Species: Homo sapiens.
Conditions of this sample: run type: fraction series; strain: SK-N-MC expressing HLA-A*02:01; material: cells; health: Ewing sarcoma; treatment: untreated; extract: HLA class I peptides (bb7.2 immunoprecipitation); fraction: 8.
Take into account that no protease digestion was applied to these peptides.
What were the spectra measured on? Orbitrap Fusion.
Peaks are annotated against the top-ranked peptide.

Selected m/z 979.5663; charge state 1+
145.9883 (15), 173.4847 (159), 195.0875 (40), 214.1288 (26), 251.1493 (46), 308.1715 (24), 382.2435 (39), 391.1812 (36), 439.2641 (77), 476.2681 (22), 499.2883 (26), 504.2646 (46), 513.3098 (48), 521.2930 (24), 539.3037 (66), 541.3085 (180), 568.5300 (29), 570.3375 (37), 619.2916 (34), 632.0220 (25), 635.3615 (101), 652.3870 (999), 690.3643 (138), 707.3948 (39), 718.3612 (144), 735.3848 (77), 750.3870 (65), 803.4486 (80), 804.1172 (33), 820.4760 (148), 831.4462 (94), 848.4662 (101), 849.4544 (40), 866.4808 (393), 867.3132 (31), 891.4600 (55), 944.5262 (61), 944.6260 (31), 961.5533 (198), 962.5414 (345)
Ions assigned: 382.2435 (y3) | 439.2641 (y4) | 652.3870 (y6) | 541.3085 (b5) | 735.3848 (b7) | 848.4662 (b8) | 635.3615 (y6-17) | 750.3870 (y7-17) | 718.3612 (b7-17) | 831.4462 (b8-17) | 513.3098 (a5) | 707.3948 (a7) | 820.4760 (a8) | 961.5533 (p-18) | 962.5414 (p-17) | 195.0875 (internal GH) | 214.1288 (internal GR) | 251.1493 (internal HL) | 308.1715 (internal GHL)
Proposed peptides:
  VLDGRGHLL [90%]
  LVDGRGHLL [5%]
Mods: none
Elemental formula: C43H74N14O12
Calculated mass: 978.5611 Da
Precursor error: -2.1 ppm
Share of listed intensity explained: 67%
Bonds covered: 5 of 8
From protein: Large ribosomal subunit protein uL13 (RPL13A, P40429)
Residues: 8-16
Taxon: Homo sapiens
Order taken from the database: V1-D3, G4-R5